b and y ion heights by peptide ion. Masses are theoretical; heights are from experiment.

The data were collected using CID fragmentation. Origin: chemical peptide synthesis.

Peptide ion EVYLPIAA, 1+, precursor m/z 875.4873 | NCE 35
371.229 : 729 (y4)
392.182 : 50 (b3)
484.313 : 100 (y5)
505.266 : 140 (b4)
602.318 : 60 (b5)
647.376 : 140 (y6)
715.403 : 320 (b6)
786.440 : 999 (b7)

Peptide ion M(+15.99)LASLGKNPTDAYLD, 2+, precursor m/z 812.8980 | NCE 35
247.129 : 20 (y2)
261.127 : 30 (b2)
332.164 : 70 (b3)
410.192 : 60 (y3)
419.196 : 30 (b4)
481.229 : 30 (y4)
532.280 : 70 (b5)
572.787 : 20 (b11 2+)
589.301 : 40 (b6)
596.256 : 30 (y5)
608.306 : 310 (b12 2+)
647.320 : 10 (y12 2+)
682.838 : 30 (y13 2+)
689.837 : 999 (b13 2+)
697.304 : 20 (y6)
717.396 : 110 (b7)
746.379 : 939 (b14 2+)
794.357 : 260 (y7)
831.439 : 160 (b8)
908.400 : 90 (y8)
928.492 : 10 (b9)
1029.540 : 70 (b10)
1036.495 : 40 (y9)
1093.516 : 220 (y10)
1144.567 : 130 (b11)
1206.600 : 50 (y11)
1215.604 : 220 (b12)
1293.632 : 110 (y12)
1364.669 : 40 (y13)
1378.667 : 110 (b13)

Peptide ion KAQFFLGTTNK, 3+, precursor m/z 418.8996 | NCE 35
147.113 : 58 (y1)
200.139 : 19 (b2)
232.129 : 38 (y4 2+)
261.156 : 135 (y2)
311.671 : 442 (b5 2+)
317.182 : 115 (y6 2+)
328.198 : 96 (b3)
362.203 : 96 (y3)
368.213 : 999 (b6 2+)
390.716 : 115 (y7 2+)
396.724 : 211 (b7 2+)
447.248 : 58 (b8 2+)
463.251 : 115 (y4)
464.250 : 58 (y8 2+)
475.266 : 365 (b4)
497.771 : 77 (b9 2+)
520.273 : 653 (y5)
528.280 : 135 (y9 2+)
554.793 : 77 (b10 2+)
563.798 : 38 (y10 2+)
622.335 : 634 (b5)
633.357 : 115 (y6)
735.419 : 115 (b6)